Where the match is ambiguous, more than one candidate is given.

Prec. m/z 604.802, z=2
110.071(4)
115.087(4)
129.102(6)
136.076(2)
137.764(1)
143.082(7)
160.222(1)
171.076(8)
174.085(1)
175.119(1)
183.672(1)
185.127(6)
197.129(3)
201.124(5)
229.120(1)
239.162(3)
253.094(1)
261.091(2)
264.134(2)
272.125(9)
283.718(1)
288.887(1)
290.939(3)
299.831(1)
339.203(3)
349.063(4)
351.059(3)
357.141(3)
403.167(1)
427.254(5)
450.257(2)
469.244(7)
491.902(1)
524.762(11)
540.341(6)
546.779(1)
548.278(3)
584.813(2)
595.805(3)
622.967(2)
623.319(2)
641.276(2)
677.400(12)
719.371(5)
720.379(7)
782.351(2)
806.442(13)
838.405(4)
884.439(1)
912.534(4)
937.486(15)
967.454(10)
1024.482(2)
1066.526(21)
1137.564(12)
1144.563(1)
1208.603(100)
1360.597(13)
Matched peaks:
1208.603  precursor
1066.526  y8
937.486  y7
806.442  y6
677.400  y5
1137.564  y9
524.762  y8-18^2
272.125  b3
469.244  y7^2
143.082  b2
185.127  y1
540.341  y4
427.254  y3
115.087  a2
110.071  imm(H)
595.805  precursor-18^2
339.203  y5^2
1024.482  b9
782.351  b7
403.167  b4
Best match: AAEMEHLLER[Label:13C(6)15N(4)] (0.99)
Modifications: a heavy SILAC label on R10; Elemental formula: C44[13C]6H83N11[15N]4O17S; Cleavages seen: 8 of 9; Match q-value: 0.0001; From protein: E3 ubiquitin-protein ligase synoviolin (SYVN1, Q86TM6)

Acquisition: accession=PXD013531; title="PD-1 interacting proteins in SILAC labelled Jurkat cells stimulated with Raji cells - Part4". The sample was taken from Homo sapiens. The sample: strain: Jurkat T cells with heavy-labelled Raji B cells; material: PD-1-OST affinity-purified complexes from cell lysate; extract: Strep-Tactin affinity purification. The protease used was trypsin. Spectra were acquired on Orbitrap Fusion Lumos. Fragment peaks have been charge-reduced to 1+ wherever their charge could be determined.